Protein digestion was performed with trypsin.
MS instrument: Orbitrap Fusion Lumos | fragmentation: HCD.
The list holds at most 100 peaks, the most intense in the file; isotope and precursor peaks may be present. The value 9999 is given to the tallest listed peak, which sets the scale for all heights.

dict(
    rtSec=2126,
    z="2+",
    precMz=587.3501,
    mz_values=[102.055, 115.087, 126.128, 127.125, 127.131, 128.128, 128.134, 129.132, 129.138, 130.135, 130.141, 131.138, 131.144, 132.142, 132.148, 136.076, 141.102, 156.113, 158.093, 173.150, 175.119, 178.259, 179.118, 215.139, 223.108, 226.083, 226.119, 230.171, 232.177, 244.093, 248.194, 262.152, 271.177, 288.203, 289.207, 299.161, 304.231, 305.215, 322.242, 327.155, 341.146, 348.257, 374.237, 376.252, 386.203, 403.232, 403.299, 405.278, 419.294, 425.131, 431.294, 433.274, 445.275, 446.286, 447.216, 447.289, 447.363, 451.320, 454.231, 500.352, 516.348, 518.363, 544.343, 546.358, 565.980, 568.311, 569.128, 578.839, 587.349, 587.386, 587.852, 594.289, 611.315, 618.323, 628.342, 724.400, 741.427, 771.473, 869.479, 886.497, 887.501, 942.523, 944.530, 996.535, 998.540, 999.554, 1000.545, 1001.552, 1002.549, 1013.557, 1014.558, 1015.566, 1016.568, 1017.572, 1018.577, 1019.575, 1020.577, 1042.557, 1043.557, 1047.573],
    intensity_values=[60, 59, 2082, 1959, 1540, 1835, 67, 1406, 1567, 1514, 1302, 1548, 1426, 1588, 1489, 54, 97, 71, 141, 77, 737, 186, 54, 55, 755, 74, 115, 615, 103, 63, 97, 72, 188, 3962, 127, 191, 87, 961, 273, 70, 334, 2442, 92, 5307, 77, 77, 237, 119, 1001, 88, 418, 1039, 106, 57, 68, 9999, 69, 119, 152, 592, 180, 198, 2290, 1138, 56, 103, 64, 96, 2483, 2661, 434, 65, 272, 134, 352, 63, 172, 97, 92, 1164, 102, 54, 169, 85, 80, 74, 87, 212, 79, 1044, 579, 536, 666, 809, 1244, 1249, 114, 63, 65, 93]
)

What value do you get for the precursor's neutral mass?
1172.686 Da; that is (m/z − 1.00728) times 2.

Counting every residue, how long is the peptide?
The peptide has 7 residues.

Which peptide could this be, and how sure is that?
(tmtpro)-QLPQDLR [90%]

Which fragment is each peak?
126.128  reporter ion
127.125  reporter ion
127.131  reporter ion
128.128  reporter ion
128.134  reporter ion
129.132  reporter ion
129.138  reporter ion
130.135  reporter ion
130.141  reporter ion
131.138  reporter ion
131.144  reporter ion
132.142  reporter ion
132.148  reporter ion
158.093  y(1)-NH3
175.119  y(1)
271.177  y(2)-NH3
288.203  y(2)
289.207  y(2) 13C
305.215  whole tag
341.146  int(PQD)
386.203  y(3)-NH3
403.232  y(3)
405.278  a(1)
433.274  b(1)
454.231  int(LPQD)
518.363  a(2)
546.358  b(2)
578.839  prec-NH3++
587.349  prec++
587.852  prec++ 13C
611.315  y(5)-NH3
628.342  y(5)
724.400  y(6)-NH3
741.427  y(6)
771.473  b(4)
886.497  b(5)
887.501  b(5) 13C

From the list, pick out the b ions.
b1, b2, b4 and b5.

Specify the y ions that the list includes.
y1, y2, y3, y5 and y6.

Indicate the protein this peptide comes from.
Enoyl-CoA hydratase domain-containing protein 3, mitochondrial (Echdc3, Q9D7J9), residues 258 to 264.

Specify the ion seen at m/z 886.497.
m/z 886.497 is labelled b(5), which refers to the first 5 residues (QLPQD), charge 1+.